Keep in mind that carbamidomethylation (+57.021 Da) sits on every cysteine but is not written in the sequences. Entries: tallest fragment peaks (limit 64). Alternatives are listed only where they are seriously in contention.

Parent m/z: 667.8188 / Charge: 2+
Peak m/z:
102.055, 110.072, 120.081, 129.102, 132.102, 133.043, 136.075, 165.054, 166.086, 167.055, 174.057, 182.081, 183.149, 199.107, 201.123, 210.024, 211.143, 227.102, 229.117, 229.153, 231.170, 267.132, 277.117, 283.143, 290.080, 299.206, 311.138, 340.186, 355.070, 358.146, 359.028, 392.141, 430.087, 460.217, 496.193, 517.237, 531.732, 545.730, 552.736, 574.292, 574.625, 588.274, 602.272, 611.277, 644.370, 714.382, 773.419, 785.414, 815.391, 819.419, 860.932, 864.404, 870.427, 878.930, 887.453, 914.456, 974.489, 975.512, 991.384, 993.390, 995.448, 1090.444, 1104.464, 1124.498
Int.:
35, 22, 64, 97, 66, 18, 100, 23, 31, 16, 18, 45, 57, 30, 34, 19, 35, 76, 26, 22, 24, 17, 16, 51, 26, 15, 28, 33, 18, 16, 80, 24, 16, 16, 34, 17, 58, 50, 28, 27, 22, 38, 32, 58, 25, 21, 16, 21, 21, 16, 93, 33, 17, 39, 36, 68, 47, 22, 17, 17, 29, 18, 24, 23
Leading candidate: LPEMSEKCEVL, probability 99%
Modifications: only the fixed ones | Theoretical neutral mass: 1333.6258 Da | Intensity explained: 24% | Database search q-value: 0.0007 | Source protein: NADH dehydrogenase [ubiquinone] 1 alpha subcomplex subunit 10, mitochondrial (NDUFA10, O95299) | Protein positions: 246-256 | Taxon: Homo sapiens | Precursor neutral mass: 1333.623 Da | Stretches of unproven order: S5-K7, C8-E9
What each peak is: 132.10 = y1; 231.17 = y2; 864.40 = y7; 995.45 = y8; 1124.50 = y9; 611.28 = y10++; 211.14 = b2; 340.19 = b3; 815.39 = b7; 1104.46 = b9; 552.74 = b9++; 602.27 = b10++; 183.15 = a2; 102.06 = immonium E; 133.04 = immonium C(cam)

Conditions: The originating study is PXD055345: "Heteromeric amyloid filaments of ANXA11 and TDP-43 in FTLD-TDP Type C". Biological source: Homo sapiens. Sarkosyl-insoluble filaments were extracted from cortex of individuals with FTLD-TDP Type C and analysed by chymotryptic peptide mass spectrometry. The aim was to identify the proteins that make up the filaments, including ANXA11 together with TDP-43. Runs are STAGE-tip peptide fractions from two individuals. Sample conditions: material: prefrontal cortex, sarkosyl-insoluble filament extract; clinical group: FTLD-TDP type C; extract: sarkosyl-insoluble, chymotrypsin digest; fraction: 1. Proteins were proteolysed with chymotrypsin. Acquisition details: instrument Q Exactive Plus, fragmentation HCD.